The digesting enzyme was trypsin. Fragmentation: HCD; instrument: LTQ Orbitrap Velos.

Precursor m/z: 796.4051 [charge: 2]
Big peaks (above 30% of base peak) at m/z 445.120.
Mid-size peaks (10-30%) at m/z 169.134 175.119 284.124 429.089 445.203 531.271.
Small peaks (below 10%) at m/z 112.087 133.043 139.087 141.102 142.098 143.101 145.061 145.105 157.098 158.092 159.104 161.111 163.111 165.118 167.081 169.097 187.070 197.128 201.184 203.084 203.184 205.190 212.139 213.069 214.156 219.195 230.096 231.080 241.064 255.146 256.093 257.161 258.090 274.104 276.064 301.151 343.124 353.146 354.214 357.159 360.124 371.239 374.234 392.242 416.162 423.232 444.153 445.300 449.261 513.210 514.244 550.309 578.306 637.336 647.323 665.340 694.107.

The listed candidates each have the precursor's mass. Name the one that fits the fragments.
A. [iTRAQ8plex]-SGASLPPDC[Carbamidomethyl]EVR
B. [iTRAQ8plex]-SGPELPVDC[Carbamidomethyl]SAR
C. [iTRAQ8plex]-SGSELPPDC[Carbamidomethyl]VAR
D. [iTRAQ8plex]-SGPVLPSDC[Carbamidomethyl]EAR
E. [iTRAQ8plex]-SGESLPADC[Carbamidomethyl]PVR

E, i.e. [iTRAQ8plex]-SGESLPADC[Carbamidomethyl]PVR. b and y ion matches: 3 for A, 3 for B, 4 for C, 3 for D and 7 for E.

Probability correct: 0.99
Peak labels: 112.087 [immonium R-NH3], 133.043 [immonium C(cam)], 158.092 [y1-NH3], 175.119 [y1], 257.161 [y2-NH3], 354.214 [y3-NH3], 371.239 [y3], 392.242 [b1], 449.261 [b2], 514.244 [y4-NH3], 531.271 [y4], 550.309 [a3], 578.306 [b3], 637.336 [a4], 647.323 [b4-H2O], 665.340 [b4]